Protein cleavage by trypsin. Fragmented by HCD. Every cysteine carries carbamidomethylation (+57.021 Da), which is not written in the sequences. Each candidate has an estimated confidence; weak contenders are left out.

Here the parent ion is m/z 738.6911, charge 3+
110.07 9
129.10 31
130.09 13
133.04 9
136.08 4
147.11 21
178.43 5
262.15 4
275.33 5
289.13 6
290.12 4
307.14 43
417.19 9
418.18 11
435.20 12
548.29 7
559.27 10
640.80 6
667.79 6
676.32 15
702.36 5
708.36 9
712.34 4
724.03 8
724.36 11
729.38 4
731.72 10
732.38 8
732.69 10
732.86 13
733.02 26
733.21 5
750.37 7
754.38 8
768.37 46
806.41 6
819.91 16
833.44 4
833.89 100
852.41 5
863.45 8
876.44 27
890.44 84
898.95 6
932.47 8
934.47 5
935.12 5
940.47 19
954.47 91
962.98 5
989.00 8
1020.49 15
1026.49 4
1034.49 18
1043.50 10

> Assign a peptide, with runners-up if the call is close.
STERETRQEYALAMIQCK (0.99)

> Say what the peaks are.
* 147.11 = y1
* 307.14 = y2
* 435.20 = y3
* 548.29 = y4
* 750.37 = y6
* 863.45 = y7
* 934.47 = y8
* 806.41 = y13^2
* 559.27 = b9^2
* 640.80 = b10^2
* 676.32 = b11^2
* 732.86 = b12^2
* 768.37 = b13^2
* 833.89 = b14^2
* 890.44 = b15^2
* 954.47 = b16^2
* 1034.49 = b17^2
* 129.10 = y1-H2O
* 130.09 = y1-NH3
* 289.13 = y2-H2O
* 290.12 = y2-NH3
* 417.19 = y3-H2O
* 418.18 = y3-NH3
* 940.47 = y15-NH3^2
* 667.79 = b11-NH3^2
* 732.69 = prec-H2O^3
* 733.02 = prec-NH3^3
* 133.04 = imm(C(cam))
* 136.08 = imm(Y)